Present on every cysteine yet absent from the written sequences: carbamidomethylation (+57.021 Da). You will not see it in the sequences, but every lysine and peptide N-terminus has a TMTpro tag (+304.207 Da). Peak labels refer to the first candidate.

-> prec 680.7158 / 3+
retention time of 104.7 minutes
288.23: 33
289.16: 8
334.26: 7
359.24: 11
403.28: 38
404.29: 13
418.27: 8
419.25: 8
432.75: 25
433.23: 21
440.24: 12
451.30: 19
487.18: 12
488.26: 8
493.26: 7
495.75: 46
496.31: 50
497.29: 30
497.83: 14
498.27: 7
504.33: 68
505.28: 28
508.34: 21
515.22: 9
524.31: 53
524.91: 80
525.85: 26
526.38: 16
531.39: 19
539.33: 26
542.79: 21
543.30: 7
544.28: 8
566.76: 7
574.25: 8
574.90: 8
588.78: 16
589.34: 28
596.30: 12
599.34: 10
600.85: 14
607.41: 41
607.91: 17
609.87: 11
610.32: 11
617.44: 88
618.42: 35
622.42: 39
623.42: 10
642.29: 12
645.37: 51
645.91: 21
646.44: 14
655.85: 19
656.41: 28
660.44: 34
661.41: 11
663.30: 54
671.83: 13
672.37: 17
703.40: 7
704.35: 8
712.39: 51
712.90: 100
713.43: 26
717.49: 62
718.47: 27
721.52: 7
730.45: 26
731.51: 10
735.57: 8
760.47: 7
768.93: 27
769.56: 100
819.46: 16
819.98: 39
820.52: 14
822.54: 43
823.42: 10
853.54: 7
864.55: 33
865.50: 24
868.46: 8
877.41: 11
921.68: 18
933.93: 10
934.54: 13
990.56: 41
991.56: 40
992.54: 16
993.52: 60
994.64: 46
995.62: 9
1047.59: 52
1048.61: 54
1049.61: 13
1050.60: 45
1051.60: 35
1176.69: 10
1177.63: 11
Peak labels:
  288.23 y2 +LR
  403.28 y3 +D
  504.33 y4 +T
  617.44 y5 +L
  730.45 y6 +I
  990.56 y8 +PY
  495.75 y8++
  1047.59 y9 +G
  524.31 y9++
  1176.69 y10 +E
  588.78 y10++
  418.27 b1 +L
  531.39 b2 +L
  660.44 b3 +E
  717.49 b4 +G
  864.55 b5 +F
  993.52 b6 +E
  1050.60 b7 +G
  655.85 b9++ +PY
  712.39 b10++ +I
  768.93 b11++ +L
  819.46 b12++ +T
  599.34 y5-H2O
  703.40 b10-H2O++
  404.29 y3 13C
  505.28 y4 13C
  618.42 y5 13C
  661.41 b3 13C
  718.47 b4 13C
  731.51 y6 13C
  865.50 b5 13C
  994.64 b6 13C
  1051.60 b7 13C
Top hit: LLEGFEGPYILTDLR
Probability correct: 99%
PTMs: only the fixed ones
Chemical formula: C89[13C]7H151N19[15N]2O27
Precursor mass error: -0.4 ppm
Explained intensity: 43%
Cleavages seen: 12 of 14
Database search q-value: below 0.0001
Taxon: Streptomyces formicae
Measured neutral mass: 2039.126 Da
Residues the ladder does not order: P8-Y9, L14-R15

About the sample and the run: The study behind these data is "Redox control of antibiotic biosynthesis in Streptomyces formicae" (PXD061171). This one is from Streptomyces formicae. Experimental condition: material: whole-cell biomass; medium: SFM agar; time: 5 days growth. The sample was digested using trypsin. Measured on Orbitrap Eclipse (CID). Low-resolution MS/MS; allow 0.5 m/z on fragment masses.